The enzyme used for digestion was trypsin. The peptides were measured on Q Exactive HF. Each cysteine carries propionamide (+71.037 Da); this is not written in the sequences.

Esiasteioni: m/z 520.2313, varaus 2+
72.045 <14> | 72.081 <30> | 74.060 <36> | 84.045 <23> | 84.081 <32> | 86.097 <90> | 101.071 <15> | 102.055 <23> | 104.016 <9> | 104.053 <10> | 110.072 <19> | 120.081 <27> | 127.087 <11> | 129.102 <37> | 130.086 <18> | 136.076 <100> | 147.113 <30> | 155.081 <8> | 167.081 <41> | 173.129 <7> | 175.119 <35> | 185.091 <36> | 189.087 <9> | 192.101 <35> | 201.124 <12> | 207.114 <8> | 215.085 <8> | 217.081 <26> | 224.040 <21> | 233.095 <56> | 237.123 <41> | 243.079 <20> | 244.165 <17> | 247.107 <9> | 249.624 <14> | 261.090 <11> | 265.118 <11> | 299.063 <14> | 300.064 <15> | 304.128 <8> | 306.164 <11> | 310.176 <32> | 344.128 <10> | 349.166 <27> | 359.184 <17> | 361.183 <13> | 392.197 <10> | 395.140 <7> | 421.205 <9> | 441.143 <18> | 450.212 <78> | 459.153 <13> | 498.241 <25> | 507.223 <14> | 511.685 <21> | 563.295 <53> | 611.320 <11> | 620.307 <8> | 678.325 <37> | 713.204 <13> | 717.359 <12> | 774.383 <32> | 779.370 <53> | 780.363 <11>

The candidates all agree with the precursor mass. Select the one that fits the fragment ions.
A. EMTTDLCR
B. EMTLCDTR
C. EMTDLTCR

C
Count the b and y ions that match: 5 for A, 4 for B and 7 for C.

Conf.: confident, 99%
Explained peaks: 175.12 y1+, 349.17 y2+, 450.21 y3+, 563.30 y4+, 678.33 y5+, 779.37 y6+, 261.09 b2+, 243.08 b2-H2O+, 344.13 b3-H2O+, 459.15 b4-H2O+, 102.06 a1+, 233.10 a2+, 74.06 immonium T, 84.05 immonium E-H2O, 86.10 immonium L/I, 104.05 immonium M